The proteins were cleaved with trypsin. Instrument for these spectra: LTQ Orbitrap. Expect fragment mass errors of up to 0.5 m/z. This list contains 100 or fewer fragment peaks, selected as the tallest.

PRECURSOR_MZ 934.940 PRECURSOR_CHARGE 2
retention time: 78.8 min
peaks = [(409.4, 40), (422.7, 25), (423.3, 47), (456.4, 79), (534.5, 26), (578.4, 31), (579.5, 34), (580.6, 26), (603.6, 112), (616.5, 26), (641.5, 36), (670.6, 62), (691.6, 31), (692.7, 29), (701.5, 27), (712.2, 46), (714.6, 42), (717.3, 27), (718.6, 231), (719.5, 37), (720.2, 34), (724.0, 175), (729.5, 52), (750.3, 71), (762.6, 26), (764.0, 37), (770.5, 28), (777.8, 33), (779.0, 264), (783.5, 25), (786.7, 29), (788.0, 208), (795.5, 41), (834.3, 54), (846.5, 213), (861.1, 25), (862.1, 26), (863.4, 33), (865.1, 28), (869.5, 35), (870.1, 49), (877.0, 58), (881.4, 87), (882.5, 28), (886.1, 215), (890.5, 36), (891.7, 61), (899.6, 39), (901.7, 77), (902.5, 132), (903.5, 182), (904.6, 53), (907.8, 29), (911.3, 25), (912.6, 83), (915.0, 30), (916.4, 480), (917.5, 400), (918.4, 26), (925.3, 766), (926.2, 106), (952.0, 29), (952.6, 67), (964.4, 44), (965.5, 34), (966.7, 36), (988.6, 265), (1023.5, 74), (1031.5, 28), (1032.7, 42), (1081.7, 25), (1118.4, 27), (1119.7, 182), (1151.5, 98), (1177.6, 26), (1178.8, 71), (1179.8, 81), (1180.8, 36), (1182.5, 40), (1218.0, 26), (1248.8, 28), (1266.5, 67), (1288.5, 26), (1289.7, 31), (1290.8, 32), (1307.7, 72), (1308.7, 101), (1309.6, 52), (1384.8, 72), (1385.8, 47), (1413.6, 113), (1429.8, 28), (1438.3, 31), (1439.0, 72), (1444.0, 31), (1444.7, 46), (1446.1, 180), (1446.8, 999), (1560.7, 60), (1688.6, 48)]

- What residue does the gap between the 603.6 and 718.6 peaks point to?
  For a gap of 115.0, the match is aspartate (D), with residue mass 115.0.

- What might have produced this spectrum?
  FFQPTEMAAQDFFQR[Label:13C(6)]
How sure: secure

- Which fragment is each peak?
  1446.8 [y(12)], 988.6 [y(8)], 779.0 [y(13)-H2O 2+], 718.6 [y(5)], 846.5 [y(6)], 788.0 [y(13) 2+], 1119.7 [y(9)], 724.0 [y(12) 2+], 1413.6 [b(12)], 603.6 [y(4)], 1151.5 [b(10)], 881.4 [b(7)], 456.4 [y(3)], 1023.5 [b(9)], 750.3 [b(6)], 952.6 [b(8)], 1560.7 [b(13)], 423.3 [b(3)], 899.6 [y(7)-H2O], 719.5 [y(5) isotope], 863.4 [b(7)-H2O], 882.5 [b(7) isotope], 1429.8 [y(12)-NH3], 701.5 [y(5)-NH3]